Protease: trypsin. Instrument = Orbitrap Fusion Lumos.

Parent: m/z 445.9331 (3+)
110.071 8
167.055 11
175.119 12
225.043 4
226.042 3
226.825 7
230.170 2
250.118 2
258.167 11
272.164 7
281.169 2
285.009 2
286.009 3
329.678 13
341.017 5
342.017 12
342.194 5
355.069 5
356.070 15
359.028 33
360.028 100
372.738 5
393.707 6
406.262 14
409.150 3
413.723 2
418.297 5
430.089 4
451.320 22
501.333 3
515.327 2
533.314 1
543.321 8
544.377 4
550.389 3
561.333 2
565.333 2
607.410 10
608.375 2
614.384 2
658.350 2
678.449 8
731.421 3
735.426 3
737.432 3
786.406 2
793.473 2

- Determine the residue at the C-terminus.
  That is lysine (K).

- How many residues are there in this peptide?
  Residue count: 7.

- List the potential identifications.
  {"(+304.21)-THN(+0.98)AGVK(+304.21)": "99%"}

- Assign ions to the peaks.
  451.320 [y1] | 550.389 [y2] | 607.410 [y3] | 678.449 [y4] | 793.473 [y5] | 406.262 [b1] | 543.321 [b2] | 272.164 [b2^2] | 658.350 [b3] | 329.678 [b3^2] | 786.406 [b5] | 393.707 [b5^2] | 515.327 [a2] | 110.071 [H immonium]

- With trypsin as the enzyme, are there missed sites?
  Missed cleavages: none.